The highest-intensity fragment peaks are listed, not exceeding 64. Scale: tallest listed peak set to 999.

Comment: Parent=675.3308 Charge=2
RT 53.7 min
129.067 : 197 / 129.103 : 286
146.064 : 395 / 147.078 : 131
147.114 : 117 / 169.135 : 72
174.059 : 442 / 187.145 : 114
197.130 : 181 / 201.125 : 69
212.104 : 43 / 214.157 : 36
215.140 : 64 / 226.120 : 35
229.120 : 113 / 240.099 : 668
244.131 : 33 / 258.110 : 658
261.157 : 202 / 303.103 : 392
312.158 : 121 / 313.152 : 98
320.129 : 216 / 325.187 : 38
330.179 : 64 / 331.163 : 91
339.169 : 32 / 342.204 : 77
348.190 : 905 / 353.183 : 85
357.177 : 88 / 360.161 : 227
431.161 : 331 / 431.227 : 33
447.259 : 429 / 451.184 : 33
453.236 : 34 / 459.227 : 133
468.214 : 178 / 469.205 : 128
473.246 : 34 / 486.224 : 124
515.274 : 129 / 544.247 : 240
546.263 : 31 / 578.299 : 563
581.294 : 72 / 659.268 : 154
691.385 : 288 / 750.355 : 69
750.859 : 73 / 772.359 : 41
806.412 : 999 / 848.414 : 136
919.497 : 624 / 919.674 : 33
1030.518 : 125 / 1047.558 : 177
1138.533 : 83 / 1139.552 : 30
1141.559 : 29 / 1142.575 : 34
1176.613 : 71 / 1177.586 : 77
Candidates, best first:
#1 [+42.0106]-MEQIDIMVSNK (99%)
Elemental formula: C56H96N14O20S2 | Error: +7.7 ppm | Explained intensity: 77% | Protein: Deuterosome assembly protein 1 (DEUP1, Q05D60) | Location: 22-32 | Protein's organism: Homo sapiens | Precursor neutral mass: 1348.647 Da | Order taken from the database: none
Fragment annotation: 129.103 (y1-H2O+), 146.064 (a1+), 147.114 (y1+), 174.059 (b1+), 201.125 (int. ID-CO), 229.120 (int. ID), 240.099 (int. EQ-H2O), 244.131 (y2-NH3+), 258.110 (int. EQ), 261.157 (y2+), 303.103 (b2+), 330.179 (y3-H2O+), 331.163 (y3-NH3+), 342.204 (int. IDI), 348.190 (y3+), 357.177 (int. QID), 360.161 (int. DIM), 431.161 (b3+), 447.259 (y4+), 459.227 (int. DIMV), 473.246 (int. IDIM), 486.224 (int. EQID), 515.274 (y9-H2O++), 544.247 (b4+), 578.299 (y5+), 659.268 (b5+), 691.385 (y6+), 772.359 (b6+), 806.412 (y7+), 919.497 (y8+), 1047.558 (y9+)

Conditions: Species sampled: Homo sapiens. Fragmentation type: HCD.